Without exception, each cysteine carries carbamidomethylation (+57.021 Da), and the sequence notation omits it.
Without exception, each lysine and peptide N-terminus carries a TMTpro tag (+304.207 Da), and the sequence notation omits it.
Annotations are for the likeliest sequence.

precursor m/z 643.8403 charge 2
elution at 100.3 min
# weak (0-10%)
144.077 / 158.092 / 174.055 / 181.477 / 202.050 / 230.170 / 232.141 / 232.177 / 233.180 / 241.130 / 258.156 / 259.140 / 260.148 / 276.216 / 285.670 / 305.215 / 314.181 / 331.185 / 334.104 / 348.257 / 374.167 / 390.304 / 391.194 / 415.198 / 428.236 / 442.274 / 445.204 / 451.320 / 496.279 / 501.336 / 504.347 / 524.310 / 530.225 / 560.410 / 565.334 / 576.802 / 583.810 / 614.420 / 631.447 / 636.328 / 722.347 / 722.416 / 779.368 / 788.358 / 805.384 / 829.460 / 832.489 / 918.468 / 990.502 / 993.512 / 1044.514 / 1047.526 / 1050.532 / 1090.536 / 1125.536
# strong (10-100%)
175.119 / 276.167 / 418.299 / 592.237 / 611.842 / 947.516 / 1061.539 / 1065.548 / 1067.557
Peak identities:
175.119 → y1
276.167 → y2
391.194 → y3
722.347 → y5
418.299 → b1
565.334 → b2
158.092 → y1-NH3
258.156 → y2-H2O
259.140 → y2-NH3
374.167 → y3-NH3
592.237 → y4-NH3
805.384 → y6-CH4SO
501.336 → b2-CH4SO
614.420 → b3-CH4SO
832.489 → b4-CH4SO
947.516 → b5-CH4SO
993.512 → b5-H2O
390.304 → a1
611.842 → precursor-CH4SO 2+
334.104 → int(W(diox)D)
305.215 → intact tag
Call: LM(ox)IW(diox)DTR (0.85)
Molecular formula: C50[13C]7H92N12[15N]2O17S | Intensity explained: 61% | Cleavages seen: 5 of 6 | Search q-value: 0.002 | Precursor neutral mass: 1285.666 Da | Order not fixed by the main ion series: I3-W4

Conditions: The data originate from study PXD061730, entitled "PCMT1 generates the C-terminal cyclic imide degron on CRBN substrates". Organisms in this study: Homo sapiens and Mus musculus. Recorded for this sample: run type: fraction series; material: hippocampus; tmt channels: wild type and Crbn knockout mice (4 each); fraction: 4. Protein digestion was performed with trypsin. Spectra from Orbitrap Eclipse, fragmentation method HCD.